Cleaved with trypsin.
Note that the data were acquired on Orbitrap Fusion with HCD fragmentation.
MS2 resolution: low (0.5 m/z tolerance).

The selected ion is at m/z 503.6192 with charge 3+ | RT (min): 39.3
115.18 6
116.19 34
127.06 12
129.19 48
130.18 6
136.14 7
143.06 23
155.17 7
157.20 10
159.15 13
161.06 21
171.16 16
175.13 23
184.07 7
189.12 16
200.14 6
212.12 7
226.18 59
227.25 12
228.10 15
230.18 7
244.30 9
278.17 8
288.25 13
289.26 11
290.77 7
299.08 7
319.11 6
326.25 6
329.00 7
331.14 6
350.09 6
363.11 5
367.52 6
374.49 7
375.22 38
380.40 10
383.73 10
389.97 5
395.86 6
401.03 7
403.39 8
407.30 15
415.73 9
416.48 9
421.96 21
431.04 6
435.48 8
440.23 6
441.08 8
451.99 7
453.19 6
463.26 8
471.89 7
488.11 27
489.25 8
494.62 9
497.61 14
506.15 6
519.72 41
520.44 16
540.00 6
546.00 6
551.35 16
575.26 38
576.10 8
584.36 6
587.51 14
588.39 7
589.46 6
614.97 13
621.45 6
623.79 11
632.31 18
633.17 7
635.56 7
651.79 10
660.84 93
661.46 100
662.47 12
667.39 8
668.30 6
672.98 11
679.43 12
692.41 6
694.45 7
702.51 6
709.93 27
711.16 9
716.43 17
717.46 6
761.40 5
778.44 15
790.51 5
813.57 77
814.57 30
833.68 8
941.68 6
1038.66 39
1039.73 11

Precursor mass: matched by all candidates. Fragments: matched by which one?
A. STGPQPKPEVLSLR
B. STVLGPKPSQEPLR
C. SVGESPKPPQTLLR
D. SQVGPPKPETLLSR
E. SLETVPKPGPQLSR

A fits best. How many b and y ions match? 17 for A, 7 for B, 9 for C, 11 for D and 7 for E.

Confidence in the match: 0.99
Fragment matches: a(2) 161.06 | b(2)-H2O 171.16 | y(1) 175.13 | b(2) 189.12 | b(3)-H2O 228.10 | y(2) 288.25 | y(3) 375.22 | y(7)²⁺ 407.30 | y(12)³⁺ 441.08 | p-H2O³⁺ 497.61 | y(9)²⁺ 519.72 | y(5) 587.51 | y(5) 13C 588.39 | y(11)²⁺ 632.31 | y(12)²⁺ 660.84 | y(6) 716.43 | y(6) 13C 717.46 | y(7) 813.57 | y(7) 13C 814.57 | y(8) 941.68 | y(9) 1038.66 | y(9) 13C 1039.73